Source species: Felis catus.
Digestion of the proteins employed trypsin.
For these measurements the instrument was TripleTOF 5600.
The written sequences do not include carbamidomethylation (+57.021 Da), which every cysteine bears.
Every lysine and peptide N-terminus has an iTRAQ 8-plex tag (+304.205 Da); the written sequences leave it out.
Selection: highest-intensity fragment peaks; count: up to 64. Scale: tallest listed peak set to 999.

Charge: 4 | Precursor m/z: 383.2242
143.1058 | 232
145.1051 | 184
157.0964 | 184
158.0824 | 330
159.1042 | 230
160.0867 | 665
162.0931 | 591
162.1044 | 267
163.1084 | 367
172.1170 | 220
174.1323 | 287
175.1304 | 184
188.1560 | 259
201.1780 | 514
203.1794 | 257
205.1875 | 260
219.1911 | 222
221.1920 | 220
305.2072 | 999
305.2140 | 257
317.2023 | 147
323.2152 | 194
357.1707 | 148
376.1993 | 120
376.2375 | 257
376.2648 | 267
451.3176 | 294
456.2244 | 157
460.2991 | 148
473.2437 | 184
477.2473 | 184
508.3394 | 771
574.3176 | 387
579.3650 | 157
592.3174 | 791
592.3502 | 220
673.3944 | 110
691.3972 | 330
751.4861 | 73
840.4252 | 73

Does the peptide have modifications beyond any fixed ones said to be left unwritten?
Affirmative: oxidation on M5.

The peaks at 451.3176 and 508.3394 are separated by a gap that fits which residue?
A residue mass of 57.0215, that of glycine (G), matches the observed gap of 57.0218.

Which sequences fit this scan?
  ATDVM[Oxidation]IAGK (0.95)

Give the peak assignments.
305.2140 [intact tag] | 451.3176 [y1] | 508.3394 [y2] | 574.3176 [b3-H2O] | 592.3174 [b3] | 673.3944 [b4-H2O] | 691.3972 [b4]